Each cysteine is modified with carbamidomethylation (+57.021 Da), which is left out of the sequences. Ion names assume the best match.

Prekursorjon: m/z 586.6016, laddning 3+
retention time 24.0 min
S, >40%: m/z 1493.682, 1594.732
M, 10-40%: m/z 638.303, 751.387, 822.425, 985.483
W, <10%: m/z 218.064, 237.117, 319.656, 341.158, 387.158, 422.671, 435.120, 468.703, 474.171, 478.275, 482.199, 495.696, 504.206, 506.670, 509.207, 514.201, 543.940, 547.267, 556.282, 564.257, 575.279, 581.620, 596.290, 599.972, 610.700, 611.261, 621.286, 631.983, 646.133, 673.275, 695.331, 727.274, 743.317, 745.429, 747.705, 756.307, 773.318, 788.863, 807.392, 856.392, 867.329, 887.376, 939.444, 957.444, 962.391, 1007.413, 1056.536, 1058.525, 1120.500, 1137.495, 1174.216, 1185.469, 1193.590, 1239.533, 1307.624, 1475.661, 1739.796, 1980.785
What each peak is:
- y4, 478.275
- y5 +C, 638.303
- y5^2, 319.656
- y6 +L, 751.387
- y7 +A, 822.425
- y8 +Y, 985.483
- y9 +A, 1056.536
- y10 +H, 1193.590
- y11 +N, 1307.624
- y13 +GE, 1493.682
- y14 +T, 1594.732
- b7, 773.318
- b7^2, 387.158
- b9 +YA, 1007.413
- b9^2, 504.206
- b10 +L, 1120.500
- y5-17, 621.286
- y13-18, 1475.661
- y14-18^2, 788.863
- b9-17^2, 495.696
Potential peptides:
  YTGENHAYALCGFVR, very high
Mods: only the fixed ones | Elemental formula: C78H112N22O23S | Theoretical neutral mass: 1756.7991 Da | Error: -9.2 ppm | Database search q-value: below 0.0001 | Species: Periconia digitata | Order not fixed by the main ion series: G3-E4, G12-R15

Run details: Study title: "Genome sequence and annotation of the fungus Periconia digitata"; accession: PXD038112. Species of origin: Periconia digitata. Sample details: strain: Y3 (CNCM I-4278); material: mycelium. The digestion used trypsin. For these measurements the instrument was timsTOF Pro.